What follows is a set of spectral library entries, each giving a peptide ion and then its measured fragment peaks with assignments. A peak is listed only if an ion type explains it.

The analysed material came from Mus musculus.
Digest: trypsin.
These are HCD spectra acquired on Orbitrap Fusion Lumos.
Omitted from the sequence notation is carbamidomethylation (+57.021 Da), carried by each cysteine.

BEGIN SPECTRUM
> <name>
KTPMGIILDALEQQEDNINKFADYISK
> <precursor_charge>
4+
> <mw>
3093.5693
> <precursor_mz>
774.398
|MZ|Relative intensity|label|
|---|---|---|
|227.175|8|int(II)|
|229.118|15|int(LD)|
|230.150|9|b2|
|234.145|48|y2|
|240.098|16|int(EQ-H2O)|
|243.134|9|int(LE)|
|258.108|9|int(EQ)|
|300.155|15|int(LDA)|
|342.202|14|int(ILD)|
|347.229|17|y3|
|399.206|25|int(PMGI)|
|413.239|9|int(ILDA)|
|485.275|16|b9++|
|510.292|43|y4|
|512.291|17|int(PMGII)|
|515.265|11|b5|
|520.794|16|b10++|
|610.338|17|b6-H2O|
|625.317|18|y5|
|628.349|79|b6|
|656.848|15|y11++|
|696.356|24|y6|
|713.437|9|a7|
|714.362|17|y12++|
|723.422|13|b7-H2O|
|741.431|80|b7|
|770.377|10|y13-NH3++|
|778.882|41|y13++|
|833.907|13|y14-H2O++|
|834.401|34|y14-NH3++|
|842.913|46|y14++|
|843.417|79|y7|
|854.515|15|b8|
|897.937|24|y15-H2O++|
|898.432|79|y15-NH3++|
|906.942|65|y15++|
|962.459|30|y16-H2O++|
|969.544|46|b9|
|971.464|95|y16++|
|1028.006|43|y17++|
|1040.581|100|b10|
|1063.523|23|y18++|
|1085.562|26|y9|
|1112.526|11|y19-NH3++|
|1121.036|54|y19++|
|1153.662|32|b11|
|1177.575|22|y20++|
|1282.703|14|b12|
|1312.688|13|y11|
|1427.715|9|y12|
END SPECTRUM
Confidence: 0.99

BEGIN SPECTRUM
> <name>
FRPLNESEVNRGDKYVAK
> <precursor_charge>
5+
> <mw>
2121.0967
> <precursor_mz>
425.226
|MZ|Relative intensity|label|
|---|---|---|
|200.139|17|y2-H2O|
|218.150|55|y2|
|287.150|100|b2-NH3|
|304.177|55|b2|
|317.218|21|y3|
|383.883|17|y10+++|
|455.908|11|y12+++|
|480.281|25|y4|
|486.318|29|a4|
|514.310|54|b4|
|525.787|21|y9++|
|526.291|23|y9++ iso1|
|575.320|45|y10++|
|628.355|49|b5|
|630.842|12|y11-H2O++|
|639.841|39|y11++|
|683.356|17|y12++|
|757.391|11|b6|
END SPECTRUM
Confidence: 0.99